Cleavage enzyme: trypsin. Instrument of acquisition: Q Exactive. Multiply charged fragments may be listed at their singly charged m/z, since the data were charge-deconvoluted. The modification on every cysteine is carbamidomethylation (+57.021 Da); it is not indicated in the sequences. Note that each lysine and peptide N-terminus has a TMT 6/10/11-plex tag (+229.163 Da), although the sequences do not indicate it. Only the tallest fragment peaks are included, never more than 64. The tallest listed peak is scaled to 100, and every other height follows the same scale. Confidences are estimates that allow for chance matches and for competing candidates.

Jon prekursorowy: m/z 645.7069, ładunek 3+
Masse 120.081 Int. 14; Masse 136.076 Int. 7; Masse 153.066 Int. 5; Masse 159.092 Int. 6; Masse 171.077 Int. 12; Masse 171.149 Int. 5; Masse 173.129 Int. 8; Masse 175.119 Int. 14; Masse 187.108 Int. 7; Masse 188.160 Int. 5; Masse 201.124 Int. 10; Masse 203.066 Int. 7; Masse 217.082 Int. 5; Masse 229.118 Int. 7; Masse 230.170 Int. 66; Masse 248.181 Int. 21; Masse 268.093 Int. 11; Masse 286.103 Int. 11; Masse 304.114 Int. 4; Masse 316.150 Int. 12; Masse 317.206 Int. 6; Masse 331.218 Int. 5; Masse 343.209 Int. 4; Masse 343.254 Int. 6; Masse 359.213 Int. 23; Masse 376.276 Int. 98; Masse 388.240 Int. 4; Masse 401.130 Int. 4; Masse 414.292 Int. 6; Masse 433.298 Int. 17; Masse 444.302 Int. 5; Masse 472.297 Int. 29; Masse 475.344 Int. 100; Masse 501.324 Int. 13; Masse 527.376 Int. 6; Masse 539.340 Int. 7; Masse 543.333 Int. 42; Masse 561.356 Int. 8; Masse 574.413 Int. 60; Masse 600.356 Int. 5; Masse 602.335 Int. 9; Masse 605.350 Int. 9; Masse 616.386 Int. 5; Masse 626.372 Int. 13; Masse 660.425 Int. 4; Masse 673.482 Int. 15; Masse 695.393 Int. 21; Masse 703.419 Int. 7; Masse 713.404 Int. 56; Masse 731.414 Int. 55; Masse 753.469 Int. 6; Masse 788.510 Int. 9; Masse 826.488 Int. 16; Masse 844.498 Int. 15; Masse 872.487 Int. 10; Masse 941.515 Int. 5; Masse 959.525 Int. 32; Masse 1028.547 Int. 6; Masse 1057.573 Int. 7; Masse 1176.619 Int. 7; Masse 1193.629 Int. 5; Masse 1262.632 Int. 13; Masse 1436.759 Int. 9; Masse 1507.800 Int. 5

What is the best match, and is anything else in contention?
#1 EIATSLDSTDVVVK 99%

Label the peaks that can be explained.
376.276 = y1, 475.344 = y2, 574.413 = y3, 673.482 = y4, 788.510 = y5, 359.213 = b1, 472.297 = b2, 543.333 = b3, 731.414 = b5, 844.498 = b6, 959.525 = b7, 1262.632 = b10, 626.372 = b4-H2O, 713.404 = b5-H2O, 826.488 = b6-H2O, 941.515 = b7-H2O, 1028.547 = b8-H2O, 331.218 = a1, 444.302 = a2, 703.419 = a5, 173.129 = internal SL-CO, 201.124 = internal SL, 203.066 = internal DS, 217.082 = internal TD, 229.118 = internal LD, 286.103 = internal DST-H2O, 304.114 = internal DST, 316.150 = internal SLD, 230.170 = whole tag

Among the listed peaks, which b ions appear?
b1, b2, b3, b5, b6, b7 and b10.

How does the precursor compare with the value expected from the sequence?
By calculation the m/z is 645.7065, which means an error of +0.6 ppm.

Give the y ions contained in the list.
y1, y2, y3, y4 and y5.

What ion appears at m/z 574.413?
The peak at m/z 574.413 is y3: the last 3 residues (VVK), charge 1+.